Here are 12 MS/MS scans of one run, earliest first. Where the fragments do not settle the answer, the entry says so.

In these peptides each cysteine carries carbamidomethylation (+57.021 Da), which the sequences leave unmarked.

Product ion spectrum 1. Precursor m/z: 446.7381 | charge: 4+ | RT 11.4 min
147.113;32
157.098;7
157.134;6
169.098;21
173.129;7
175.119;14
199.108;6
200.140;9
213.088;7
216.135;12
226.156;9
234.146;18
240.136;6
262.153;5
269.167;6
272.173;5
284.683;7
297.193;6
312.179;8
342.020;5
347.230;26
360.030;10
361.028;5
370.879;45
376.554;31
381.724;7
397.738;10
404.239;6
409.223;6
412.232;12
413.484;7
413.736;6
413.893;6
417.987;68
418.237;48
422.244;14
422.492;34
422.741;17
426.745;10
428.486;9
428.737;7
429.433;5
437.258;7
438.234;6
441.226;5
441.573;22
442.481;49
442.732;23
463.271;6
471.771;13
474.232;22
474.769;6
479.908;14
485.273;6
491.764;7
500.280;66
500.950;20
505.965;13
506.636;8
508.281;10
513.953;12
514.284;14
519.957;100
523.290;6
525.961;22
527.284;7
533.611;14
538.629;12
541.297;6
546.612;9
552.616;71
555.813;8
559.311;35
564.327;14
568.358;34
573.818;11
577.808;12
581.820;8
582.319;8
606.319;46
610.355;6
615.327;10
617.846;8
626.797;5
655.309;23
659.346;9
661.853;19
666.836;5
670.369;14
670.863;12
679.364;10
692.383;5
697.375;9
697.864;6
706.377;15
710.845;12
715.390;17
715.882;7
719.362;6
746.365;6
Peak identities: no ion series assigned
Best match: no peptide assigned

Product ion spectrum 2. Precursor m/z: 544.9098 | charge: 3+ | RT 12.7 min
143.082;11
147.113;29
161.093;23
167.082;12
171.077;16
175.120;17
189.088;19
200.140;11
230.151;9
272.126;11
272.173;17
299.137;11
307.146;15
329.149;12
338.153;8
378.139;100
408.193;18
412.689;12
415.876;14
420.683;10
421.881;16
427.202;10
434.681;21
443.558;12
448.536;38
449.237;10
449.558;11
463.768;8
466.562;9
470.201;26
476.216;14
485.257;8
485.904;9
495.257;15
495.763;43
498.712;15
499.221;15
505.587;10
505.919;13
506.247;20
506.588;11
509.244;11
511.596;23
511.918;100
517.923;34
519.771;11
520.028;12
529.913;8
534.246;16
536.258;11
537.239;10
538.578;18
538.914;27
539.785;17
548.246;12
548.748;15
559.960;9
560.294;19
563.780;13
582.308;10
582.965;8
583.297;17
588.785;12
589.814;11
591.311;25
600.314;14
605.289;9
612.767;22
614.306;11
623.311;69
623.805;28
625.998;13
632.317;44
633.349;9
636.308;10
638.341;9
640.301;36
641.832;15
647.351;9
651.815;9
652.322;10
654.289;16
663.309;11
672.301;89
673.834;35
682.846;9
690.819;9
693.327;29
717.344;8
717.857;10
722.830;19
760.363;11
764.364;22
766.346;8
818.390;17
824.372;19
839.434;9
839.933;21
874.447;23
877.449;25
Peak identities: 147.113 is y1 | 307.146 is y2 | 408.193 is y3 | 537.239 is y4 | 636.308 is y5 | 693.327 is y6 | 764.364 is y7 | 877.449 is y8 | 378.139 is b5^2+ | 434.681 is b6^2+ | 470.201 is b7^2+ | 498.712 is b8^2+ | 548.246 is b9^2+ | 612.767 is b10^2+ | 329.149 is b5-H3PO4^2+ | 563.780 is b10-H3PO4^2+ | 614.306 is b11-H3PO4^2+ | 654.289 is b11-H2O^2+ | 511.918 is p-H3PO4^3+ | 538.578 is p-H2O^3+ | 538.914 is p-H2O^3+ iso1 | 548.748 is b9^2+ iso1
Best match: RRS[Phospho]CDLAGVETCK with an M+1 precursor (confidence 0.90)
Modifications: phosphorylation on S3
Formula: C60H107N22O25PS2

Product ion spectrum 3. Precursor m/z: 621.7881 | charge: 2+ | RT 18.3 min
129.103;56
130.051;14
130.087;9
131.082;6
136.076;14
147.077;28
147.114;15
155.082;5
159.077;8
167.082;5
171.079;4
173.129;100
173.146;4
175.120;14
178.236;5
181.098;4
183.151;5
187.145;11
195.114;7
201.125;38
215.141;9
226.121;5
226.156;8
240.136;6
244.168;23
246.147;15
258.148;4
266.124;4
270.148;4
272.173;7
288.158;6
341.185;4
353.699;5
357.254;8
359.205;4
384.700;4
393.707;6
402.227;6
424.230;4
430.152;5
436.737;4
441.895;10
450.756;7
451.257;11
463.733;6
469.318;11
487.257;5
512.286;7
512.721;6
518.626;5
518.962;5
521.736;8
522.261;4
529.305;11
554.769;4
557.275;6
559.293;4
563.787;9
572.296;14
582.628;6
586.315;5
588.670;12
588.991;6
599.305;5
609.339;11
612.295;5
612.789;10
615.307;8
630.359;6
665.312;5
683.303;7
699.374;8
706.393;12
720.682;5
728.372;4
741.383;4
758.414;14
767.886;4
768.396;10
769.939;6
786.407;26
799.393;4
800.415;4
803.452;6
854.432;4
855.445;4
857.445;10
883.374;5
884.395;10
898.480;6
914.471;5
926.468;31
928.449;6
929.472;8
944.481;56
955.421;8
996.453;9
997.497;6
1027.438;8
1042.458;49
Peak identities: 147.114 is y1 | 244.168 is y2 | 357.254 is y3 | 529.305 is y5 | 630.359 is y6 | 884.395 is y8 | 955.421 is y9 | 1042.458 is y10 | 521.736 is y10^2+ | 201.125 is b2 | 288.158 is b3 | 129.103 is y1-H2O | 130.087 is y1-NH3 | 226.156 is y2-H2O | 512.286 is y5-NH3 | 699.374 is y7-H3PO4 | 786.407 is y8-H3PO4 | 393.707 is y8-H3PO4^2+ | 857.445 is y9-H3PO4 | 944.481 is y10-H3PO4 | 512.721 is y10-H2O^2+ | 270.148 is b3-H2O | 341.185 is b4-H2O | 173.129 is a2 | 612.789 is p-H2O^2+ | 240.136 is internal VSA-H2O | 258.148 is internal VSA
Best match: TVSASS[Phospho]TGDLPK (confidence 0.70) / TVSAS[Phospho]STGDLPK (confidence 0.20)

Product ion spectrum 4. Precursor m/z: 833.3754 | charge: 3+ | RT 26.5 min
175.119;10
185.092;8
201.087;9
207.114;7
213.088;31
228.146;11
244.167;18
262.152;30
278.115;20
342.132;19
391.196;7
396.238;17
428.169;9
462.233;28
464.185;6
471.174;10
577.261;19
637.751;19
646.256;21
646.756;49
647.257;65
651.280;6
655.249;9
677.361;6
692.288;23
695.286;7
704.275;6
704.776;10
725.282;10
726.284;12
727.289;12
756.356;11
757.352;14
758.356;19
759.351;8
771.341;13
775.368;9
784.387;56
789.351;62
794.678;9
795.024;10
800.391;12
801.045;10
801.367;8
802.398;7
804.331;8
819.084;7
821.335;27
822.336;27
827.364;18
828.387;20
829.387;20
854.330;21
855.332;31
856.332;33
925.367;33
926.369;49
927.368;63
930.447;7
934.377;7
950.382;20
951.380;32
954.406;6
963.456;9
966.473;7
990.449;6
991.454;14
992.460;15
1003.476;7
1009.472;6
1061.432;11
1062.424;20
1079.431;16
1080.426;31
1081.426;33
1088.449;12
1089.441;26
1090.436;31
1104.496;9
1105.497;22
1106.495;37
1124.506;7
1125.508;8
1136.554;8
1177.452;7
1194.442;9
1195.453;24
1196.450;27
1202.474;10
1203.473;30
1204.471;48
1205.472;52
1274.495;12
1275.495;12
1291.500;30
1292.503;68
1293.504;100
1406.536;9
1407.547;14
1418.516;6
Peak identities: 175.119 is y1 | 262.152 is y2 | 391.196 is y3 | 926.369 is y8 | 1089.441 is y9 | 1275.495 is y11 | 1106.495 is y20^2+ | 1136.554 is b11 | 827.364 is p-H2O^3+ | 1090.436 is y9 iso1
Best match: QGTHQRGRGSASDAYGDEAYESR (confidence 0.55)

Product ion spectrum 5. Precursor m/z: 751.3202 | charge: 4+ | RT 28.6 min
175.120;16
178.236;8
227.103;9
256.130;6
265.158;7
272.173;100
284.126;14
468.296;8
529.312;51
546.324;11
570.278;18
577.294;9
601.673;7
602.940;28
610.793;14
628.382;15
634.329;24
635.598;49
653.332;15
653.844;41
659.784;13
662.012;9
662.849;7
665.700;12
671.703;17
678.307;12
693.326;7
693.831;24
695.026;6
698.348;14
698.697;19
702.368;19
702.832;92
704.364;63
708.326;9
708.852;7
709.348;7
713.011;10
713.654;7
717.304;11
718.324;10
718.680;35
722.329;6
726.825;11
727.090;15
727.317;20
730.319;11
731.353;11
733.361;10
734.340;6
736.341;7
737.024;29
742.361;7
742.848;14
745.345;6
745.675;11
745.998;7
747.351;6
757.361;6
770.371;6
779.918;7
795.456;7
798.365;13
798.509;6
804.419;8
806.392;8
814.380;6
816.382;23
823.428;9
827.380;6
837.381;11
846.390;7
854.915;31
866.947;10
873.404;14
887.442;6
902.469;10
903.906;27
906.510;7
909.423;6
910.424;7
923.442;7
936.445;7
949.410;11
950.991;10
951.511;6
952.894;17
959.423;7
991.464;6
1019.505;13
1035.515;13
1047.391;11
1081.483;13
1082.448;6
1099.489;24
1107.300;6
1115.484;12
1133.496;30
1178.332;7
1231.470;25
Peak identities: no ion series assigned
Best match: no reliable match

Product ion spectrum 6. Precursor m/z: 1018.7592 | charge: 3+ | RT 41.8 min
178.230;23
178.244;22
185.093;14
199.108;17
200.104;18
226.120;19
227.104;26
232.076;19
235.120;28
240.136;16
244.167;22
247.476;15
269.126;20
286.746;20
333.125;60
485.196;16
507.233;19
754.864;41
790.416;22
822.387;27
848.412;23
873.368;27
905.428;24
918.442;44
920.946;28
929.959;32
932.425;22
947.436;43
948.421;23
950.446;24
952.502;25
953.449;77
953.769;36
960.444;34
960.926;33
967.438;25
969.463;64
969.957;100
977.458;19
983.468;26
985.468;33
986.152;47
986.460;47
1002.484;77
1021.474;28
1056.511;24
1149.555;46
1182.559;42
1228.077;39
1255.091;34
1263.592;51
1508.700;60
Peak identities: 790.416 is y7 | 905.428 is y8 | 1002.484 is y9 | 1149.555 is y10 | 1508.700 is y13 | 754.864 is y13^2+ | 333.125 is b3 | 985.468 is y9-NH3 | 269.126 is b3-CH4SO
Best match: M[Oxidation]GQAGSTIS[Phospho]NS[Phospho]HAQPFDFPDDSQNAKK (confidence 0.15) / M[Oxidation]GQAGS[Phospho]TIS[Phospho]NSHAQPFDFPDDSQNAKK (confidence 0.15) / M[Oxidation]GQAGS[Phospho]TISNS[Phospho]HAQPFDFPDDSQNAKK (confidence 0.10) / M[Oxidation]GQAGS[Phospho]T[Phospho]ISNSHAQPFDFPDDSQNAKK (confidence 0.10)

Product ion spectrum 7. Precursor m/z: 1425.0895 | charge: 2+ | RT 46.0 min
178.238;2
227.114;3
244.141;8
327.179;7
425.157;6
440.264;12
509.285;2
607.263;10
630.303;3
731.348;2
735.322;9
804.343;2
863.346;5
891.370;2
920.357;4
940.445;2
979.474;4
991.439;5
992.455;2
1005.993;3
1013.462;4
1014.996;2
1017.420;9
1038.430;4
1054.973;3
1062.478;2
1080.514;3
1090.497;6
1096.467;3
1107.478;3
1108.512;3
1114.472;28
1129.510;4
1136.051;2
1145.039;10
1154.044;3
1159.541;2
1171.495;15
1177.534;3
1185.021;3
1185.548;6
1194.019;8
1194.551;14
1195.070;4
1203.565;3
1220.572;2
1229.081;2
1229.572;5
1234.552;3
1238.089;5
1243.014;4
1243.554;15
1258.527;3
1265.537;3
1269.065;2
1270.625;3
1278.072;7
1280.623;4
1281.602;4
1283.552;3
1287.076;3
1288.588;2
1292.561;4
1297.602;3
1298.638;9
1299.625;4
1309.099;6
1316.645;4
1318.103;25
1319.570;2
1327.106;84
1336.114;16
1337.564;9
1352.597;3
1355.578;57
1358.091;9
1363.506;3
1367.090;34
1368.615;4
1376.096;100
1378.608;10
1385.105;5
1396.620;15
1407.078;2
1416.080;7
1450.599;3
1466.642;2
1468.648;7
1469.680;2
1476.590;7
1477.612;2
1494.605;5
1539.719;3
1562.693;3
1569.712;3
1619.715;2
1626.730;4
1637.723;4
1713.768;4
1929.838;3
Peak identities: 863.346 is y7 | 920.357 is y8 | 1017.420 is y9 | 1114.472 is y10 | 1171.495 is y11 | 1258.527 is y12 | 1355.578 is y13 | 1569.712 is y15 | 1626.730 is y16 | 1713.768 is y17 | 425.157 is b3 | 1494.605 is b13 | 1243.014 is b23^2+ | 1292.561 is b24^2+ | 1096.467 is y10-H2O | 1337.564 is y13-H2O | 1107.478 is y22-H3PO4^2+ | 327.179 is b3-H3PO4 | 440.264 is b4-H3PO4 | 607.263 is b5-H3PO4 | 735.322 is b6-H3PO4 | 1038.430 is b9-H3PO4 | 1363.506 is b12-H2O | 1396.620 is b13-H3PO4 | 1476.590 is b13-H2O | 1637.723 is b16-H3PO4 | 1013.462 is b20-H3PO4^2+ | 1129.510 is b22-H3PO4^2+ | 1194.019 is b23-H3PO4^2+ | 1243.554 is b24-H3PO4^2+ | 1283.552 is b24-H2O^2+ | 1287.076 is b25-H3PO4^2+ | 1376.096 is p-H3PO4^2+ | 1416.080 is p-H2O^2+
Best match: S[Phospho]RTLS[Phospho]QSSESGTLPSGPPGHTMEVSC (confidence 0.75) / SRT[Phospho]LS[Phospho]QSSESGTLPSGPPGHTMEVSC (confidence 0.20)

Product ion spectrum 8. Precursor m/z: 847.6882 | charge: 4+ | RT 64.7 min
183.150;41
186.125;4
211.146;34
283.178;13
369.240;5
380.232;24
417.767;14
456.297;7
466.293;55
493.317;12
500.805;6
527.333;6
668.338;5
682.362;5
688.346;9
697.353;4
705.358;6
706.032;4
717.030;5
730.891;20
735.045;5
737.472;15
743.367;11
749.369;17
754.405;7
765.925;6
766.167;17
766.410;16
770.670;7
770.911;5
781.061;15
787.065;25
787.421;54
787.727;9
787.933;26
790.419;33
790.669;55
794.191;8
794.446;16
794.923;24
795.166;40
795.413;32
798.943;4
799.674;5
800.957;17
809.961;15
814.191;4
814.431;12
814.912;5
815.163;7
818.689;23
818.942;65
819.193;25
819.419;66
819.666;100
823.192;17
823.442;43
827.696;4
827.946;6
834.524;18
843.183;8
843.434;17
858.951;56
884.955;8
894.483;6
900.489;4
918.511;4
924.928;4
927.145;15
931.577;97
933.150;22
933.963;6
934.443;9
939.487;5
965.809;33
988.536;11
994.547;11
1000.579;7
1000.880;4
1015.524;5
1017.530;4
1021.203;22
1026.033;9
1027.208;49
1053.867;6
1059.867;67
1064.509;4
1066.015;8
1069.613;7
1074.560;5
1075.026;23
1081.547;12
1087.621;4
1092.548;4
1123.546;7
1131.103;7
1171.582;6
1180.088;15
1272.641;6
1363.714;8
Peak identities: 456.297 is y4 | 527.333 is y5 | 737.472 is y7 | 369.240 is y7^2+ | 834.524 is y8 | 417.767 is y8^2+ | 931.577 is y9 | 466.293 is y9^2+ | 1272.641 is y12 | 705.358 is y13^2+ | 858.951 is y16^2+ | 1064.509 is y19^2+ | 965.809 is y27^3+ | 1059.867 is y30^3+ | 819.419 is y31^4+ | 211.146 is b2 | 493.317 is b5 | 918.511 is b10 | 884.955 is b17^2+ | 706.032 is b20^3+ | 735.045 is b21^3+ | 1081.547 is y10-NH3 | 500.805 is y10-H3PO4^2+ | 809.961 is y16-H3PO4^2+ | 1015.524 is y19-H3PO4^2+ | 1180.088 is b23-H3PO4^2+ | 183.150 is a2 | 823.192 is p-H3PO4^4+ | 843.183 is p-H2O^4+ | 843.434 is p-NH3^4+ | 283.178 is internal PGK | 380.232 is internal PPGK | 819.666 is y31^4+ iso1 | 823.442 is p-H3PO4^4+ iso1
Best match: LPPGKPGVGDVSRPFS[Phospho]PPIHSSS[Phospho]PPPIAPLAR (confidence 0.80) / LPPGKPGVGDVSRPFS[Phospho]PPIHS[Phospho]SSPPPIAPLAR (confidence 0.05)

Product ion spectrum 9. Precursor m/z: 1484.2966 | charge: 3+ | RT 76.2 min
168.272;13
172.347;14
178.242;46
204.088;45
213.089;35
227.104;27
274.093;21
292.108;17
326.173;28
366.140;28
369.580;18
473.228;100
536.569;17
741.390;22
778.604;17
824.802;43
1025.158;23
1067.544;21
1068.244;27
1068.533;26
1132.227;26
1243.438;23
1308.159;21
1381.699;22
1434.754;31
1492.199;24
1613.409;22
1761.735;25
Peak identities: no ion series assigned
Best match: unassigned

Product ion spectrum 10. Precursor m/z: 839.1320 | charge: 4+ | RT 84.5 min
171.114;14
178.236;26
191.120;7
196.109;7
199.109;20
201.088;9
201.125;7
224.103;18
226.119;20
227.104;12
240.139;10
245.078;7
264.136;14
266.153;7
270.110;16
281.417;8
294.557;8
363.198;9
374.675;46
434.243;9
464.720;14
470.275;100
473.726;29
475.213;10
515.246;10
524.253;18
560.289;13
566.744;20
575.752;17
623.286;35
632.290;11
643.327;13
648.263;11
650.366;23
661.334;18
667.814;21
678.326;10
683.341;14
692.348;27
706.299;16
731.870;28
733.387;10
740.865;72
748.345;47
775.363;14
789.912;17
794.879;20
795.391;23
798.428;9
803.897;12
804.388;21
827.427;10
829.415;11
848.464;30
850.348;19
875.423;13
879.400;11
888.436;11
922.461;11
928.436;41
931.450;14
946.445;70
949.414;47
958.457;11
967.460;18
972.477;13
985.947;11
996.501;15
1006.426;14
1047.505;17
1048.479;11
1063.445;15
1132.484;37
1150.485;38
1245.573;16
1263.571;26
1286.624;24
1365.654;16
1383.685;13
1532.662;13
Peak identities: 470.275 is y4 | 748.345 is y6 | 374.675 is y6^2+ | 946.445 is y8 | 473.726 is y8^2+ | 1047.505 is y9 | 524.253 is y9^2+ | 1286.624 is y12 | 1383.685 is y13 | 692.348 is y13^2+ | 740.865 is y14^2+ | 706.299 is b7 | 850.348 is b9 | 949.414 is b10 | 1006.426 is b11 | 1063.445 is b12 | 1150.485 is b13 | 1263.571 is b14 | 650.366 is y6-H3PO4 | 848.464 is y8-H3PO4 | 928.436 is y8-H2O | 464.720 is y8-H2O^2+ | 515.246 is y9-H2O^2+ | 1365.654 is y13-H2O | 683.341 is y13-H2O^2+ | 731.870 is y14-H2O^2+ | 775.363 is y15-H3PO4^2+ | 803.897 is y16-H3PO4^2+ | 224.103 is b3-H2O | 1132.484 is b13-H2O | 1245.573 is b14-H2O | 1532.662 is b17-H2O | 171.114 is internal TP-CO | 199.109 is internal TP | 201.088 is internal AE | 201.125 is internal SL | 226.119 is internal PGA | 266.153 is internal PPA | 434.243 is internal PPPAA
Best match: SPGAFDMSGVGGSLAESVGS[Phospho]PPPAATPTPT[Phospho]PPTR (confidence 0.75) / SPGAFDMSGVGGSLAES[Phospho]VGSPPPAATPTPT[Phospho]PPTR (confidence 0.10)

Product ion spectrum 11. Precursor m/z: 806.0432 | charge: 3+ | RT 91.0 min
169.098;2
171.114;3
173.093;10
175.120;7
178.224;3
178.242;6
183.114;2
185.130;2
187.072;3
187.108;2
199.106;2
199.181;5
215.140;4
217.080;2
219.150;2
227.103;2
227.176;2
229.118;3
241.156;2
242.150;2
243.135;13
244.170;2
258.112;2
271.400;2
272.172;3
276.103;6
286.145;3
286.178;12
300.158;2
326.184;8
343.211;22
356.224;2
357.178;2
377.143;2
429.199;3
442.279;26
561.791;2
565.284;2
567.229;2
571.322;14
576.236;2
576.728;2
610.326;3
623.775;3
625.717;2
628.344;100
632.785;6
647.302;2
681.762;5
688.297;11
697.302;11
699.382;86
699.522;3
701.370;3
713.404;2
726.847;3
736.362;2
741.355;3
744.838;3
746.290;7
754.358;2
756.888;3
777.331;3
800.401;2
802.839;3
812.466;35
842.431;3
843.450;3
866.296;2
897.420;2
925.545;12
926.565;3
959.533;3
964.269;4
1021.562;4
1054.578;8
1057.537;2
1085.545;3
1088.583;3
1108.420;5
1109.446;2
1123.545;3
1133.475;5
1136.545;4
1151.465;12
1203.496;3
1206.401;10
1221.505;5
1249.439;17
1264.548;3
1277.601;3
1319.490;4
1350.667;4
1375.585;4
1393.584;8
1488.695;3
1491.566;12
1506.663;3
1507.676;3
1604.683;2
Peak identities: 175.120 is y1 | 343.211 is y3 | 442.279 is y4 | 571.322 is y5 | 628.344 is y6 | 699.382 is y7 | 812.466 is y8 | 925.545 is y9 | 173.093 is b2 | 286.178 is b3 | 1249.439 is b12 | 1491.566 is b14 | 326.184 is y3-NH3 | 610.326 is b7-H3PO4 | 1151.465 is b12-H3PO4 | 1264.548 is b13-H3PO4 | 1393.584 is b14-H3PO4 | 169.098 is internal PA | 171.114 is internal PT-CO | 185.130 is internal AL | 187.072 is internal GE | 199.106 is internal PT | 199.181 is internal LL-CO | 215.140 is internal EL-CO | 227.176 is internal LL | 229.118 is internal EV | 242.150 is internal LAG | 243.135 is internal EL | 258.112 is internal AGE | 300.158 is internal GEL | 357.178 is internal AGEV | 429.199 is internal GELE
Best match: TALPTS[Phospho]GS[Phospho]STGELELLAGEVPAR (confidence 0.25) / TALPT[Phospho]SGS[Phospho]STGELELLAGEVPAR (confidence 0.15) / TALPTS[Phospho]GSS[Phospho]TGELELLAGEVPAR (confidence 0.15) / TALPT[Phospho]SGSS[Phospho]TGELELLAGEVPAR (confidence 0.10)

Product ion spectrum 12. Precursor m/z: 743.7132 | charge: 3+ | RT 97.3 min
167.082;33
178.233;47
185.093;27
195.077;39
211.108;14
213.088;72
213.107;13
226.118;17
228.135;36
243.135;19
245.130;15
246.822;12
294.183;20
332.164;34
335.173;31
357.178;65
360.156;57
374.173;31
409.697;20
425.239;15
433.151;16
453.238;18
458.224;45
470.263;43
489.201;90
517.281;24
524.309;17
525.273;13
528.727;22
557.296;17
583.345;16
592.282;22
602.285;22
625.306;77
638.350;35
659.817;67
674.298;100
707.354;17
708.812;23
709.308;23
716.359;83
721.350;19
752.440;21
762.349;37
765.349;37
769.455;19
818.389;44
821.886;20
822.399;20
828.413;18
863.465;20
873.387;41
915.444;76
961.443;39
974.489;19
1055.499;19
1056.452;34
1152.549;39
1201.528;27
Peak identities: 294.183 is y2 | 762.349 is y6 | 961.443 is y8 | 674.298 is y11^2+ | 228.135 is b2 | 357.178 is b3 | 470.263 is b4 | 583.345 is b5 | 769.455 is b7 | 873.387 is y7-NH3 | 863.465 is y8-H3PO4 | 1201.528 is y10-NH3 | 625.306 is y11-H3PO4^2+ | 211.108 is b2-NH3 | 453.238 is b4-NH3
Best match: INEILSVLEQEAQSS[Phospho]TLFK (confidence 0.50) / INEILSVLEQEAQSST[Phospho]LFK (confidence 0.30) / INEILSVLEQEAQS[Phospho]STLFK (confidence 0.20)

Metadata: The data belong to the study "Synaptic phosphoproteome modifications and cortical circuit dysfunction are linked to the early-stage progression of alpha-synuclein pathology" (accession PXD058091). Material from Mus musculus was analysed. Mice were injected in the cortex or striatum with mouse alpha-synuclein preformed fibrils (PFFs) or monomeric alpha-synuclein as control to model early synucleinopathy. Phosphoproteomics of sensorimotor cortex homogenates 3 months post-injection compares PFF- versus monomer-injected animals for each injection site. Experimental condition: strain: C57; material: sensorimotor cortex homogenate; treatment: alpha-synuclein preformed fibrils; time: 3 months post-injection; extract: phosphopeptide enrichment (PolyMAC). Protein cleavage by trypsin. Mass spectrometer Orbitrap Fusion Lumos, fragmentation HCD.